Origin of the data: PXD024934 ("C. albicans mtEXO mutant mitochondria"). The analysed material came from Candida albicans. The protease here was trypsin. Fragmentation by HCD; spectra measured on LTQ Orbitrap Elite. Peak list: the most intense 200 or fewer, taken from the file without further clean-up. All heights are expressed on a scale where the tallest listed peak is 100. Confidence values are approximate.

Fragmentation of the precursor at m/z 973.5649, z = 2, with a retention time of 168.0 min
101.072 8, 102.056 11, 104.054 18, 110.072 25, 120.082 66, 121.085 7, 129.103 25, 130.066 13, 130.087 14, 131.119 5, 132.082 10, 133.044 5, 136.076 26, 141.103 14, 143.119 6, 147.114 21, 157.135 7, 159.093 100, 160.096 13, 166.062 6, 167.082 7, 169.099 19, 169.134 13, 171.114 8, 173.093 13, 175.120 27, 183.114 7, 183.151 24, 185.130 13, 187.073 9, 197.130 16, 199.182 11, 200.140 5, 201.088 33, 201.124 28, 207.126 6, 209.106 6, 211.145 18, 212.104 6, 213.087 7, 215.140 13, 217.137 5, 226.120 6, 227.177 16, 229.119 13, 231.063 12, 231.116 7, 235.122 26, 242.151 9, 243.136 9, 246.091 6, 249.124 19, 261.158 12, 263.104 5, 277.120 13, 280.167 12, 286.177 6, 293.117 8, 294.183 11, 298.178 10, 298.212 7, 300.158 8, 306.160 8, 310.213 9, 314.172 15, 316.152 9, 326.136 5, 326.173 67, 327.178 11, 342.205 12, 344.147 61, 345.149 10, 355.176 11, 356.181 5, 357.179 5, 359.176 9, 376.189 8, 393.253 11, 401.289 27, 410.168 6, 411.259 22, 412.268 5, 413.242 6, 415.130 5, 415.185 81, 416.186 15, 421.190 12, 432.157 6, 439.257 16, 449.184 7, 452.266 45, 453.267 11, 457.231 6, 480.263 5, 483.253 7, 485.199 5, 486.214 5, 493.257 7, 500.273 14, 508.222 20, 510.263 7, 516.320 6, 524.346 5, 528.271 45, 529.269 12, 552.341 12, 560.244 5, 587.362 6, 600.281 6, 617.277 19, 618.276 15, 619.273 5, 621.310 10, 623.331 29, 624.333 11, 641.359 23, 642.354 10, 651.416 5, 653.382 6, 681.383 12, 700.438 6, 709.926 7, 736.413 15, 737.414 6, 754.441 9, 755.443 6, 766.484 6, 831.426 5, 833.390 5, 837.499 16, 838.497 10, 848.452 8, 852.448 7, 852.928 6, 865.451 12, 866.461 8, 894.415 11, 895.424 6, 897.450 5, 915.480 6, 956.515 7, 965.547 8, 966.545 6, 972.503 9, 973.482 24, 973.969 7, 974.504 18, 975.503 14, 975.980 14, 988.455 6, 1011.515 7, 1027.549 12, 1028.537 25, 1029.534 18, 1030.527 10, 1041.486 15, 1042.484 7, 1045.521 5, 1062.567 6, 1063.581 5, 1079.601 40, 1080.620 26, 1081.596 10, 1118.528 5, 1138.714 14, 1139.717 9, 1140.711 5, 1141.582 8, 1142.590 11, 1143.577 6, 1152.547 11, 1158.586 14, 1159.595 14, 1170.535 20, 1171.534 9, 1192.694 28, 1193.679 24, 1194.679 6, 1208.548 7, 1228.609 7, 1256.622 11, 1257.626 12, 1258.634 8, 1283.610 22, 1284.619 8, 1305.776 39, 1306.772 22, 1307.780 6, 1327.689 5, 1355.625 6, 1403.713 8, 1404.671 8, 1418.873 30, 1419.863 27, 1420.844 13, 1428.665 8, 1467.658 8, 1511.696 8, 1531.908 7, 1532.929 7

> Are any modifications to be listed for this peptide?
No, nothing to report.

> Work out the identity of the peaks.
Q immonium = 101.072; H immonium = 110.072; y1 = 175.120; b2 = 231.063; internal IAI = 298.212; internal DIA = 300.158; a3 = 316.152; b3-H2O = 326.136; internal DLI = 342.205; b3 = 344.147; b3+i = 345.149; y3 = 401.289; internal DIAI = 413.242; b4 = 415.185; b4+i = 416.186; internal INQH = 493.257; a5 = 500.273; b5-H2O = 510.263; y4 = 516.320; b5 = 528.271; y5 = 587.362; b6 = 641.359; y11(2+) = 653.382; y6 = 700.438; y12(2+) = 709.926; b7 = 754.441; b7+i = 755.443; y13(2+) = 766.484; y7 = 837.499; y7+i = 838.497; y8 = 965.547; y8+i = 966.545; y9-NH3 = 1062.567; y9 = 1079.601; y10 = 1192.694; y11 = 1305.776; y11+i = 1306.772; y11+2i = 1307.780; y12 = 1418.873

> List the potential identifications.
* DDIAILLINQHLADLIR [99%]

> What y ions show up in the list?
y1, y3, y4, y5, y6, y7, y8, y9, y10, y11, y12 and y13.

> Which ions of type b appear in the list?
b2, b3, b4, b5, b6 and b7.